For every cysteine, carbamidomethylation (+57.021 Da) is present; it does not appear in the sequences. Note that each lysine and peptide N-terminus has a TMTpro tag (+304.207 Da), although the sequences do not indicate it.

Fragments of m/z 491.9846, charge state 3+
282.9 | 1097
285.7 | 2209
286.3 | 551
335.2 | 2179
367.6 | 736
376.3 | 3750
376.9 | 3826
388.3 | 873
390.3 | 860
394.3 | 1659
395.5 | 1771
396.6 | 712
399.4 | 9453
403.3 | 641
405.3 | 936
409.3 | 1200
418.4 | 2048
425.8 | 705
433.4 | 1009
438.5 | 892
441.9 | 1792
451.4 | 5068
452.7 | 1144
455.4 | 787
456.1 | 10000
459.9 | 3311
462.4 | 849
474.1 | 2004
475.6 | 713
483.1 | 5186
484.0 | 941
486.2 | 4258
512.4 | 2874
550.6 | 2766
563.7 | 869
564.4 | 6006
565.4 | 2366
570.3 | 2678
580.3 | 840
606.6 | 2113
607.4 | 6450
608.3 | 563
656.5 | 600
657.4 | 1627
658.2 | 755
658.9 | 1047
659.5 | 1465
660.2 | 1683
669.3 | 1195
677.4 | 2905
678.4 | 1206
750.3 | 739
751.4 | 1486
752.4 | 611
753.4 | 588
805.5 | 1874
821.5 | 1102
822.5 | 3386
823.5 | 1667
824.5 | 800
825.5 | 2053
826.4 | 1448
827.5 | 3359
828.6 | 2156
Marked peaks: {"y2++": 282.9, "b2++": 285.7, "b3++": 335.2, "b4++": 399.4, "y4++": 403.3, "a1": 405.3, "y1": 451.4, "y5++": 452.7, "b5++": 456.1, "parent-H2O+++": 486.2, "b6++": 512.4, "y2": 564.4, "y2 13C": 565.4, "b2": 570.3, "b3": 669.3, "y3": 677.4, "y3 13C": 678.4, "y4": 805.5}
Possible peptides:
- QHVQILK: 95%
PTMs: only the fixed ones
Molecular formula: C55[13C]14H118N14[15N]4O16
Theoretical neutral mass: 1472.9324 Da
Matched intensity: 43%
Measured neutral mass: 1472.932 Da
Residues whose order the peaks leave open: Q1-H2

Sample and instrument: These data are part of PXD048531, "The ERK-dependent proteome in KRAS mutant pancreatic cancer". organism=Homo sapiens. Conditions of this sample: material: cultured cells; health: pancreatic ductal adenocarcinoma (KRAS mutant); extract: total peptides (global proteome); multiplexed conditions: SCH772984 1 uM vs vehicle (DMSO), 1 h and 24 h; fraction: 16. The digesting enzyme was trypsin. The fragmentation method was CID, and the measurements were made on Orbitrap Fusion Lumos. MS2 resolution: low (0.5 m/z tolerance).